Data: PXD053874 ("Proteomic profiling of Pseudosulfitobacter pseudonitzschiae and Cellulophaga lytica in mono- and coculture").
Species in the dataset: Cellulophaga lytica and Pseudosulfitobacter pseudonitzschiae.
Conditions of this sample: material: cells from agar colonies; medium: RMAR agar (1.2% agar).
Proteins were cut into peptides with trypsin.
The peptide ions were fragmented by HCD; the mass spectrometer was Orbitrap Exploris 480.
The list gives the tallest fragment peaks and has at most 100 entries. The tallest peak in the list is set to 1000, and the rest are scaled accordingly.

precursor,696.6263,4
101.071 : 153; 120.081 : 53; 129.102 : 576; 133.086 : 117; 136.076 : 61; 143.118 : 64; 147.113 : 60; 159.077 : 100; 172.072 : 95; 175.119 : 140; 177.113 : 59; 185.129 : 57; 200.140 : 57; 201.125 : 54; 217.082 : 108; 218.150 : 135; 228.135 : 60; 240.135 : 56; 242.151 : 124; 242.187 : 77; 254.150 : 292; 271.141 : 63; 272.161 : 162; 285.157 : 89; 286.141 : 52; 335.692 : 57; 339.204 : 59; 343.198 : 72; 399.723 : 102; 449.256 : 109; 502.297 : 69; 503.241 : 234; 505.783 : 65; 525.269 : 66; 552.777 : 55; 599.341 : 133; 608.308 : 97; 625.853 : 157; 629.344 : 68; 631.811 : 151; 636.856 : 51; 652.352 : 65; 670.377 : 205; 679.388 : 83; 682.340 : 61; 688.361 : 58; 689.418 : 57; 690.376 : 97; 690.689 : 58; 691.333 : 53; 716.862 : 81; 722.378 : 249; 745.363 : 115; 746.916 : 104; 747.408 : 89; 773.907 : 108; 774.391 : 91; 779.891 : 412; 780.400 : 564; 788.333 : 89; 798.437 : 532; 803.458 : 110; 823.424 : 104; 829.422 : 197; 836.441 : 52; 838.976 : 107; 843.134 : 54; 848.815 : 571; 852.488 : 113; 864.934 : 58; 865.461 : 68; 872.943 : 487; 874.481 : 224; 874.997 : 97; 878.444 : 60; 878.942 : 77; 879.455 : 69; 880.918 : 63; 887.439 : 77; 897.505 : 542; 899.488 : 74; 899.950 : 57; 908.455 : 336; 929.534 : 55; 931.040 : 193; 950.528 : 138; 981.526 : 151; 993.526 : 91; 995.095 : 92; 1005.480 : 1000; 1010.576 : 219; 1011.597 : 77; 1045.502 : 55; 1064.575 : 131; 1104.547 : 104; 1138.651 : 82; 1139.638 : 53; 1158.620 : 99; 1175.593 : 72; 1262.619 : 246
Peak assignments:
101.071,imm. Q
120.081,imm. F
129.102,y1-H2O
136.076,imm. Y
147.113,y1
200.140,y2-H2O
201.125,y2-NH3
218.150,y2
254.150,int(ISA-H2O)
271.141,int(VNG)
272.161,int(ISA)
285.157,int(NGI)
335.692,b6^2+
339.204,b3-H2O
399.723,b7^2+
449.256,b8^2+
503.241,y9^2+
552.777,y10^2+
599.341,b5
608.308,y6
631.811,y12^2+
670.377,b6
688.361,y13^2+
716.862,y14^2+
745.363,y7
798.437,b7
823.424,y16^2+
878.444,y17-H2O^2+
878.942,y17-NH3^2+
897.505,b8
929.534,b18-H2O^2+
993.526,y19^2+
1005.480,y9
1104.547,y10
1138.651,b10
1175.593,y11
1262.619,y12
Potential peptides:
#1 KVEELAQVLQVNGISAVPYHAGFDAK (prob. 0.99)
Mods: none; Theoretical neutral mass: 2782.4654 Da; Precursor mass error: +3.8 ppm; Species: Cellulophaga lytica; Measured neutral mass: 2782.476 Da